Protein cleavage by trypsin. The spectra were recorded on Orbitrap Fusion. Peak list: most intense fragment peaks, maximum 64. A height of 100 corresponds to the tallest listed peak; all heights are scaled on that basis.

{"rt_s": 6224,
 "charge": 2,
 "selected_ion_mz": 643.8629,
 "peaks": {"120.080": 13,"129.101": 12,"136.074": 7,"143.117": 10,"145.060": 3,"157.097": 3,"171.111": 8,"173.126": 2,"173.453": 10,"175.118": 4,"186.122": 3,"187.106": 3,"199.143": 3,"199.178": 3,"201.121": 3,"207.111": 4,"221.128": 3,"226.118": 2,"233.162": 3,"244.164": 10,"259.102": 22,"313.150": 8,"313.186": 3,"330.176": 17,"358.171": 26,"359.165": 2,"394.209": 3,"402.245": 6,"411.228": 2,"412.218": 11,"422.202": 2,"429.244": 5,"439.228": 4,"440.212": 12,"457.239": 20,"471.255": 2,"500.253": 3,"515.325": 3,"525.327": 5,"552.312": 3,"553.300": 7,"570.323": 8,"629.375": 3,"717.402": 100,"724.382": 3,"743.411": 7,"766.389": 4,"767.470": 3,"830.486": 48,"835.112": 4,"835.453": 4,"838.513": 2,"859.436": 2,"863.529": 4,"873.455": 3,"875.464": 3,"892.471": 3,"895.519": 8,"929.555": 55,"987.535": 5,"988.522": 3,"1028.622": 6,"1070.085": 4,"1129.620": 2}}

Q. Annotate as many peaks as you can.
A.
- 120.080: F immonium
- 129.101: int(VG-CO)
- 143.117: int(AV-CO)
- 145.060: b2
- 157.097: int(VG)
- 171.111: int(AV)
- 175.118: y1
- 199.143: int(VV)
- 259.102: b3
- 313.186: int(NVV)
- 330.176: a4
- 358.171: b4
- 402.245: y4
- 429.244: a5
- 439.228: b5-H2O
- 440.212: b5-NH3
- 457.239: b5
- 552.312: b6-H2O
- 553.300: b6-NH3
- 570.323: b6
- 717.402: y7
- 830.486: y8
- 929.555: y9
- 1028.622: y10

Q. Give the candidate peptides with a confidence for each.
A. SGNVVIPAFAVGR [high, 99%]

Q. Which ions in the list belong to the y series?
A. y1, y4, y7, y8, y9 and y10.